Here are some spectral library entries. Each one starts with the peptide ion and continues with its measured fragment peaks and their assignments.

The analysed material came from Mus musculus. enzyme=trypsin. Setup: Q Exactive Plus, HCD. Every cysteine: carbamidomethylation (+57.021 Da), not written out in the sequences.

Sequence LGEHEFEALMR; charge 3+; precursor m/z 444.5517
102.055 2164 [immonium E]
104.053 1321 [immonium M]
110.071 5771 [immonium H]
120.081 10000 [immonium F]
129.102 1829
130.065 778
130.086 958
136.076 2010
143.118 726 [a2]
147.113 1693
157.133 1282
158.092 827 [y1-NH3]
159.092 948
167.055 1118
171.149 5298
175.119 5605 [y1]
183.149 797
185.128 803
187.144 1385
199.144 1398
201.087 774
215.139 911
217.097 940
217.137 2695
219.149 938
234.123 2976
235.107 731
245.131 2021
249.098 1377
260.196 1085
262.117 967
267.108 2075
289.132 1168 [y2-NH3]
306.120 1558 [internal-GEH-H2O]
306.159 2920 [y2]
316.168 1119 [internal-ALM]
319.139 917
324.130 2205 [internal-GEH]
338.182 2510
341.017 921
343.168 1166
359.028 8325
401.512 1019
419.244 2151 [y3]
438.524 912
438.854 1556
453.172 1477 [internal-GEHE]
490.280 4514 [y4]
516.314 3271
516.749 2355 [y8^2]
543.809 790
566.257 787 [b5]
592.267 706
609.781 1171 [y10^2]
619.322 2183 [y5]
629.397 4348
679.340 915
691.413 6479
713.319 741 [b6]
766.391 3188 [y6]
786.446 895
790.482 1437
877.422 830 [y7-H2O]
895.434 2891 [y7]
Confidence: 99%

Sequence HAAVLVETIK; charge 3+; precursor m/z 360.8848
76.040 394
84.045 1002 [immonium E-H2O]
84.081 1628 [immonium K-NH3]
86.097 10000 [immonium L/I]
89.071 353
101.071 421
102.055 439 [immonium E]
104.053 522
110.071 1467 [immonium H]
120.081 2686
129.102 1814 [y1-H2O]
130.065 268
130.086 1379 [y1-NH3]
136.075 1538
143.117 802
144.101 886
147.112 2812 [y1]
157.133 424
158.092 283
159.091 375
163.075 449
173.128 1210
175.118 1945
185.128 300
185.164 427
187.144 1686 [internal-TI-CO]
197.128 268 [internal-TI-H2O]
199.180 801
201.123 483 [internal-VE-CO]
209.103 1127 [b2]
213.086 324
215.138 388 [internal-TI]
229.117 380 [internal-VE]
251.149 435
260.196 890 [y2]
261.634 2581
267.634 403
276.639 483
280.139 1388 [b3]
288.202 394
312.153 300
313.148 611
319.147 724
319.644 440
328.152 611
330.149 575
351.213 599 [a4]
379.208 2656 [b4]
437.170 271
439.185 265
454.199 302
464.296 381 [a5]
467.182 296
472.276 724 [y4-H2O]
484.207 289
490.284 886 [y4]
492.292 1278 [b5]
494.270 848
496.277 368
575.341 260
585.270 319
589.353 869 [y5]
607.355 480
619.293 719
Confidence: 99%

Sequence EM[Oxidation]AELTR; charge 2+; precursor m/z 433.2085
65.482 522
70.066 1249
72.082 2178
74.061 829 [immonium T]
84.045 1013 [immonium E-H2O]
84.081 1342
86.097 4250 [immonium L/I]
87.056 337
88.040 867
102.056 1324 [a1]
110.072 1456
112.088 370 [immonium R-NH3]
120.081 562
129.103 1267
130.086 468
136.076 319
139.087 443
141.066 362
147.113 641
158.093 1139 [y1-NH3]
167.082 4580
173.093 452 [internal-AE-CO]
173.129 309
175.119 3557 [y1]
178.050 560
185.092 800
185.165 455
186.087 300
195.077 6470
196.061 1860
201.087 1284 [internal-AE]
213.087 1207 [b2-CH4SO]
231.079 416
238.119 951
259.075 5522 [b2-H2O]
259.139 648 [y2-NH3]
266.114 842
276.167 2803 [y2]
277.087 469 [b2]
317.175 354
330.112 2156 [b3-H2O]
336.688 737
338.829 662
339.163 378
372.223 393 [y3-NH3]
374.689 305
383.199 442
389.251 5054 [y3]
392.203 859
395.157 501
401.214 293
439.210 331
459.154 462 [b4-H2O]
500.282 953 [y4-H2O]
507.740 656
518.294 3877 [y4]
551.260 532
553.313 486
571.322 901 [y5-H2O]
572.313 336
589.331 10000 [y5]
592.793 589
680.300 526
761.323 391
Confidence: 99%